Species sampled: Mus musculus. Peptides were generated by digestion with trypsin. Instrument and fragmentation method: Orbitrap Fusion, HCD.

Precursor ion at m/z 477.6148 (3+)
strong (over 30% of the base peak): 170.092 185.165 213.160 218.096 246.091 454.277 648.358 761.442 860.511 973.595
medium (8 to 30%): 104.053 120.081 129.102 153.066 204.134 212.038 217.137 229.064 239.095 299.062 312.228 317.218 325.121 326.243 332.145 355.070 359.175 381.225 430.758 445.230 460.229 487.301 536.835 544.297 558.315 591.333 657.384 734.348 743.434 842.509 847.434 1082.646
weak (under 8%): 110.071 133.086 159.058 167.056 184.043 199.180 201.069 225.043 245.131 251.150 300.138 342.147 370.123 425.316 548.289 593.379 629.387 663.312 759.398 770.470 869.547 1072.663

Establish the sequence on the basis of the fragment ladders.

For the precursor at m/z 477.6148 in charge state 3+, the neutral mass is 1429.823 Da.

Here is the y series, read from the C-terminus and starting from water plus a proton (19.018):
y2 204.134: +185.116 = a mass that would fit G + K
y3 317.218: +113.084 = L/I
y4 454.277: +137.059 = H
y5 591.333: +137.056 = H
y6 648.358: +57.025 = G
y7 761.442: +113.084 = L/I
y8 860.511: +99.069 = V
y9 973.595: +113.084 = L/I
y10 1072.663: +99.068 = V
The gap from the last y ion to the whole peptide (MH+) is 358.17, which corresponds to a gap, not read here

Take a proton (1.007) as the start and read the b series from the N-terminus:
b2 246.091: +245.084 = a mass that would fit M + N
b3 359.175: +113.084 = L/I

Together the steps give <245.084>LVLVLGHHL<185.116>, with each open stretch written as its mass. L stands for leucine or isoleucine, which have the same mass.

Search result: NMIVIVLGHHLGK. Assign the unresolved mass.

NM accounts for the 245.084 gap (calc. 245.083).
GK accounts for the 185.116 gap (calc. 185.116).
The whole peptide comes to 1429.823 Da, against 1429.823 measured.

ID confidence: secure
Identified fragments: internal IV-CO = 185.165, internal IV = 213.160, y7 = 761.442, y8 = 860.511, y6 = 648.358, a2 = 218.096, y9 = 973.595, b2 = 246.091, y4 = 454.277, y9++ = 487.301, y8++ = 430.758, y10++ = 536.835, internal IVI = 326.243, b3 = 359.175, y7++ = 381.225, y2 = 204.134, internal MI-CO = 217.137, y5 = 591.333, internal LGHH = 445.230, b2-NH3 = 229.064, internal VIV = 312.228, imm. M = 104.053, y3 = 317.218, internal GHH = 332.145, y1-H2O = 129.102, y11++ = 593.379, internal HL = 251.150, imm. H = 110.071, internal MI = 245.131, y10 = 1072.663, b3-NH3 = 342.147, internal IVIV = 425.316